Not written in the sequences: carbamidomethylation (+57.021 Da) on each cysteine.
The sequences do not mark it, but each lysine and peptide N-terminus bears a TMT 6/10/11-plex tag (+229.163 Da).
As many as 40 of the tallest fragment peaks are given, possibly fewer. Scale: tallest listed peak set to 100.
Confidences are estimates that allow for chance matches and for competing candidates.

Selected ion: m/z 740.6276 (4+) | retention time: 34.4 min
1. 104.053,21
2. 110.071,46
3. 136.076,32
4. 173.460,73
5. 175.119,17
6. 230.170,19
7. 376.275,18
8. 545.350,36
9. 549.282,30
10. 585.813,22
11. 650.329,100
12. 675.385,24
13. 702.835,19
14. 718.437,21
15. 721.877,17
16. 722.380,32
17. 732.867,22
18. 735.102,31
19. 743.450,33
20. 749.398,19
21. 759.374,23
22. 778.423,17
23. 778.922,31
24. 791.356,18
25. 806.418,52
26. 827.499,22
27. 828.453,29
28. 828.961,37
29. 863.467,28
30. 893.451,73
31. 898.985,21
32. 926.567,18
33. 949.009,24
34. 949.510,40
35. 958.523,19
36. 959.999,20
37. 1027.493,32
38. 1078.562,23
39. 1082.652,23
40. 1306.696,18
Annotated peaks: none
Peptide: unknown
Measured neutral mass: 2958.481 Da

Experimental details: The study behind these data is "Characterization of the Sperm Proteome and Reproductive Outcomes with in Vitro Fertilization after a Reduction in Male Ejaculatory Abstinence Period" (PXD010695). The sample comes from Homo sapiens. The sample: material: sperm from semen; clinical group: normal. Cleavage enzyme: trypsin. MS instrument: Orbitrap Fusion | fragmentation: HCD.